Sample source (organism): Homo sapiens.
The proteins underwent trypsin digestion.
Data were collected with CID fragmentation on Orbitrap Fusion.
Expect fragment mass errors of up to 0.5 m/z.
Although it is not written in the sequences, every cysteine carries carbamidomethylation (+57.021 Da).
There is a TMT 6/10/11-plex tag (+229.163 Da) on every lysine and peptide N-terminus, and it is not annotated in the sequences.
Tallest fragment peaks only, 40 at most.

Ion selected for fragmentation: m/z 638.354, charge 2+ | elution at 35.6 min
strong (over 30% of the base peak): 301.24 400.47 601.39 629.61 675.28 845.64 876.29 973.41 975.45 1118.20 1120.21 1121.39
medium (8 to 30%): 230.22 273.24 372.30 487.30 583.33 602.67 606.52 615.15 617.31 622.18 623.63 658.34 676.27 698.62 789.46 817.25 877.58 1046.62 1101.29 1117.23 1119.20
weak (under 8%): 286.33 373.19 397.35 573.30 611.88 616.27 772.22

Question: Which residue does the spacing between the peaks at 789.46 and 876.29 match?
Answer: Here the gap is 86.83, a match for serine (S) with its residue mass of 87.03.

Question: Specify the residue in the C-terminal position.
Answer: It is arginine (R).

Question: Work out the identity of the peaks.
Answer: 273.24 (a1); 286.33 (y2-NH3); 301.24 (b1); 372.30 (a2); 400.47 (b2); 487.30 (b3); 573.30 (a4); 583.33 (b4-H2O); 601.39 (b4); 629.61 (prec-H2O²⁺); 658.34 (y5-NH3); 675.28 (y5); 676.27 (y5 13C); 698.62 (b5); 772.22 (y6-NH3); 789.46 (y6); 845.64 (b6); 876.29 (y7); 973.41 (b7); 975.45 (y8)

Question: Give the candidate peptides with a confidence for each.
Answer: AVSNPFQQR
P(correct): 99%
Other candidates: none

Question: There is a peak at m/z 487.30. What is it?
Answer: m/z 487.30 is due to b3, that is, the first 3 residues (AVS), charge 1+.

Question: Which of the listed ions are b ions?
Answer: b1, b2, b3, b4, b5, b6 and b7.

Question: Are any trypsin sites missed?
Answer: Zero missed sites.